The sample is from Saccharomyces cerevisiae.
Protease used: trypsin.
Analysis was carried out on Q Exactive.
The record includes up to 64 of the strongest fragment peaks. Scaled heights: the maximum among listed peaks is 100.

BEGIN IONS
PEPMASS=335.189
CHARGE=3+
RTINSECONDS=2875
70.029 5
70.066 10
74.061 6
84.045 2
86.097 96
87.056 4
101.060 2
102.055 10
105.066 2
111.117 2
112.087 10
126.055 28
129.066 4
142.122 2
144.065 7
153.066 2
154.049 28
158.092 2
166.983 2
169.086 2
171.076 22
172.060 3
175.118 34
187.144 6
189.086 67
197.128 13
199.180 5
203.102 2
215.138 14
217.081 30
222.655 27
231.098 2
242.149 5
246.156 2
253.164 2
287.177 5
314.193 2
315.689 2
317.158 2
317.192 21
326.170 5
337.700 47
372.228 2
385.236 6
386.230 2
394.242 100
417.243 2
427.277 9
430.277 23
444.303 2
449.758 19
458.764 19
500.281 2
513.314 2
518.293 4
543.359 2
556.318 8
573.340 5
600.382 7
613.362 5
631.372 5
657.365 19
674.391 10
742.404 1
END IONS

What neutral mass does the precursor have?
M = (m/z − 1.00728) × 3 = 1002.545 Da.

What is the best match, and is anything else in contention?
1. SEITELRR (almost certain, 99%)

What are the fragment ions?
immonium T (74.061), immonium E-H2O (84.045), immonium L/I (86.097), immonium E (102.055), immonium R-NH3 (112.087), y1-NH3 (158.092), y1 (175.118), int. IT-CO (187.144), a2 (189.086), int. IT-H2O (197.128), int. TE-CO (203.102), int. IT (215.138), b2 (217.081), y3(2+) (222.655), int. TE (231.098), y4(2+) (287.177), y2-NH3 (314.193), y5(2+) (337.700), y6-H2O(2+) (385.236), y6(2+) (394.242), y3-NH3 (427.277), y3 (444.303), y7-H2O(2+) (449.758), y7(2+) (458.764), int. TELR (500.281), y4-NH3 (556.318), y4 (573.340), y5-NH3 (657.365), y5 (674.391)

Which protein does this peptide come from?
Keratin, type I cytoskeletal 10 (KRT10, P13645, Homo sapiens), residues 363 to 370.